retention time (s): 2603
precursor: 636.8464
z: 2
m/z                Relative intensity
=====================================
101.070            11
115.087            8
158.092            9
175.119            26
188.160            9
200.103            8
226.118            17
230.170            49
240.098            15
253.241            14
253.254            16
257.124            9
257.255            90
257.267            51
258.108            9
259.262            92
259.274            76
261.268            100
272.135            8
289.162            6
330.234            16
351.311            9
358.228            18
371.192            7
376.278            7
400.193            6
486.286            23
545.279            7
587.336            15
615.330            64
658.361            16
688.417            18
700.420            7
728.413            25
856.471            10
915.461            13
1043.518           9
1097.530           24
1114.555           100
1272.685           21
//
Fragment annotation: {"imm(Q)": 101.070, "y1-NH3": 158.092, "y1": 175.119, "cleaved tag": 230.170, "y2-NH3": 272.135, "y2": 289.162, "a1": 330.234, "b1": 358.228, "QEI internal": 371.192, "y3-NH3": 400.193, "b2": 486.286, "y4": 545.279, "a3": 587.336, "b3": 615.330, "y5": 658.361, "a4": 700.420, "b4": 728.413, "b5": 856.471, "y7": 915.461, "precursor": 1272.685}
Top hit: (tmt)-QQEIQQNR
Estimated probability: 0.99
Runners-up: none close
Mods: a TMT 6/10/11-plex tag on the N-terminus
Calculated monoisotopic mass: 1271.6785 Da
Precursor mass error: -0.2 ppm
Share of listed intensity explained: 34%
Cleavages seen: 7 of 7
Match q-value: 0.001
Species: Mytilus galloprovincialis
Neutral mass: 1271.678 Da
Order not fixed by the main ion series: none

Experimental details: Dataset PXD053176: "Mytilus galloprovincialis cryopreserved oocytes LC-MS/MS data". organism=Mytilus galloprovincialis. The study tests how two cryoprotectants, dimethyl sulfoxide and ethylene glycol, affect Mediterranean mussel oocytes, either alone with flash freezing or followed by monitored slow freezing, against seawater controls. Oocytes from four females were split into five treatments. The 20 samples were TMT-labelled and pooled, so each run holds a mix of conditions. Peptides were generated by digestion with trypsin. For these measurements the instrument was LTQ Orbitrap Elite.